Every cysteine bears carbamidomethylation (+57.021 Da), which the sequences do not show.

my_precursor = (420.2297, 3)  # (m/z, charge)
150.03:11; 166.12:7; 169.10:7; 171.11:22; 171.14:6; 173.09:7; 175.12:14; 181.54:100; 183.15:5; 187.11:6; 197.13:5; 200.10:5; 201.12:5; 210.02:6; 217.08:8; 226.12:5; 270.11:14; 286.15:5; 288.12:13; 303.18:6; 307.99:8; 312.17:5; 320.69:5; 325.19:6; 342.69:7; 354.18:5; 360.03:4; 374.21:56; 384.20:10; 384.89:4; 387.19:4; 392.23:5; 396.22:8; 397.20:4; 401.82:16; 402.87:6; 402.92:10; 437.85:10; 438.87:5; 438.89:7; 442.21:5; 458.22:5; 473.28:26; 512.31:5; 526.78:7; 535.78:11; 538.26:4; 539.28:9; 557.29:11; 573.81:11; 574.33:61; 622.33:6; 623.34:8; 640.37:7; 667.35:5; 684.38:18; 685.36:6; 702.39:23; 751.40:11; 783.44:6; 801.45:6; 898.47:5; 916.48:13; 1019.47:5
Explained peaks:
- b2, 171.11
- AT internal, 173.09
- y1, 175.12
- AQ internal, 200.10
- TV internal, 201.12
- TD internal, 217.08
- ATD-H2O internal, 270.11
- y2-NH3, 286.15
- ATD internal, 288.12
- y2, 303.18
- b4-H2O, 325.19
- y6-H2O^2, 342.69
- y3, 374.21
- ATDV internal, 387.19
- y7-H2O^2, 392.23
- b5, 458.22
- y4, 473.28
- y10-H2O^2, 535.78
- b6-H2O, 539.28
- b6, 557.29
- y5, 574.33
- y6-H2O, 684.38
- y6, 702.39
- y7-H2O, 783.44
- y7, 801.45
- y8-H2O, 898.47
- y8, 916.48
Best hit: GLATDVQTVAQR - 0.99
Modified residues: none | Monoisotopic mass: 1257.6677 Da | Mass error: -0.4 ppm | Bonds covered: 9 of 11 | From protein: Proteasome subunit beta type-3 (PSMB3, P49720) | Protein positions: 55-66 | Organism: Homo sapiens | Measured neutral mass: 1257.667 Da | Termini: one end was not made by the enzyme | Order not fixed by the main ion series: G1-L2, A3-T4

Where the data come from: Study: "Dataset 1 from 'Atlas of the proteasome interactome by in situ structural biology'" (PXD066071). organism=Homo sapiens. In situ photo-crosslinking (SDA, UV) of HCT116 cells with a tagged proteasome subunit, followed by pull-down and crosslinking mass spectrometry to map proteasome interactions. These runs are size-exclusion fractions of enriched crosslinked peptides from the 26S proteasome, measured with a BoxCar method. The sample: treatment: in situ SDA crosslinking with UV; fraction: SEC fraction 7. Enzyme: trypsin. Source instrument: Orbitrap Eclipse.